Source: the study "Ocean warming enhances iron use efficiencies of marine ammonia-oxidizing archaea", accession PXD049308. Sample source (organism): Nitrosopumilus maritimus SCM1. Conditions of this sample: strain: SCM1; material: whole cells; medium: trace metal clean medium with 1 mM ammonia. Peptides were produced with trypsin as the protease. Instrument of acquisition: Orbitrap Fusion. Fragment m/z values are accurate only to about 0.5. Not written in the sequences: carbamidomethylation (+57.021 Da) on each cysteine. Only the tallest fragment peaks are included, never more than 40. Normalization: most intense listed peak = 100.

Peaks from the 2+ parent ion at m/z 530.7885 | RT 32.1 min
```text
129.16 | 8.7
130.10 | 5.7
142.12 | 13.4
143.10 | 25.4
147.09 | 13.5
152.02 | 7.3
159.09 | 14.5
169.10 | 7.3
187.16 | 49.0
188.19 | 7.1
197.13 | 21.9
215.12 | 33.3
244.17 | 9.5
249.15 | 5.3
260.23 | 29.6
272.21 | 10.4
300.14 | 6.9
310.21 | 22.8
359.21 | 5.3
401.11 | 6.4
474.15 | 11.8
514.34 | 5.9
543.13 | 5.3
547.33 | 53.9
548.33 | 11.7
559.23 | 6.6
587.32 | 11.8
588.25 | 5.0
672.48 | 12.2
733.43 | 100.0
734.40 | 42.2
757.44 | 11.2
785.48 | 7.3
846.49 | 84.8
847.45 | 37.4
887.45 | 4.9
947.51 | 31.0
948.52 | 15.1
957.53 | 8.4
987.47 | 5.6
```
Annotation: 147.09 (y1 +K), 260.23 (y2 +I), 547.33 (y5 +GDD), 733.43 (y6 +W), 846.49 (y7 +L), 947.51 (y8 +T), 474.15 (y8^2), 215.12 (b2 +LT), 514.34 (b4 +LW), 129.16 (y1-H2O), 197.13 (b2-H2O), 310.21 (b3-H2O), 187.16 (a2), 300.14 (a3), 159.09 (immonium W), 548.33 (y5 isotope), 734.40 (y6 isotope), 847.45 (y7 isotope), 948.52 (y8 isotope)
Top hit: LTLWGDDIK
ID confidence: 99%
Modified residues: none; Chemical formula: C49H77N11O15; Matched intensity: 77%; Bonds covered: 6 of 8; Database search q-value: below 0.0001; Protein: Nucleic acid binding OB-fold tRNA/helicase-type (Nmar_0505, A9A1Y8); Protein positions: 59-67; Stretches of unproven order: G5-D7